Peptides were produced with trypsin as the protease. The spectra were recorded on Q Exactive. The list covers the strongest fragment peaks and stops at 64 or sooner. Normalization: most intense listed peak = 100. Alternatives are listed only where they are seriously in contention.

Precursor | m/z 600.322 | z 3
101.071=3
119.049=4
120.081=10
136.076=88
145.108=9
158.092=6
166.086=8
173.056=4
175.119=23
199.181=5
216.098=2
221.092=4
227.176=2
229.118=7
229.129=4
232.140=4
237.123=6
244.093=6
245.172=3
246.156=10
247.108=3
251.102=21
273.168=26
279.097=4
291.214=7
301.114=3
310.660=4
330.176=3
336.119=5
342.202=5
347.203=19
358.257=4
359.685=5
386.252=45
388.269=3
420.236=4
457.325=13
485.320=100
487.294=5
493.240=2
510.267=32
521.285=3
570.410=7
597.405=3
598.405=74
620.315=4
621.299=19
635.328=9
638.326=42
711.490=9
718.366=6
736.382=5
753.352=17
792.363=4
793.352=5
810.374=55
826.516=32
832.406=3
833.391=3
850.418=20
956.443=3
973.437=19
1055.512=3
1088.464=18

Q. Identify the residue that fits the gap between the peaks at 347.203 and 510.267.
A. It works out to 163.064, which fits tyrosine (Y) (residue mass 163.063).

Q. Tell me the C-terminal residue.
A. Arginine (R).

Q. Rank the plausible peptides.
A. [+144.1021]-QLVLIDYGDQYTAR
Certainty: secure, 99%

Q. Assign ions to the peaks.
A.
101.071,imm. Q
136.076,imm. Y
145.108,intact tag
158.092,y1-NH3
173.056,int(GD)
175.119,y1
199.181,int(LI-CO)
216.098,int(DQ-CO)
221.092,int(YG)
227.176,int(LI)
229.118,int(ID)
229.129,y2-NH3
244.093,int(DQ)
245.172,a1
246.156,y2
251.102,int(DY-CO)
273.168,b1
279.097,int(DY)
301.114,int(GDQ)
310.660,y5-H2O++
330.176,y3-NH3
336.119,int(DYG)
342.202,int(LID)
347.203,y3
358.257,a2
386.252,b2
457.325,a3
485.320,b3
493.240,y4-NH3
510.267,y4
570.410,a4
598.405,b4
620.315,y5-H2O
621.299,y5-NH3
638.326,y5
711.490,b5
753.352,y6
792.363,y7-H2O
793.352,y7-NH3
810.374,y7
826.516,b6
973.437,y8
1088.464,y9

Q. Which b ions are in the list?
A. b1, b2, b3, b4, b5 and b6.

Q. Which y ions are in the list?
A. y1, y2, y3, y4, y5, y6, y7, y8 and y9.

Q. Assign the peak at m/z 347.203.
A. The peak at m/z 347.203 belongs to y3, i.e. the last 3 residues (TAR), charge 1+.

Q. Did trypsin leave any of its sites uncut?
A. None.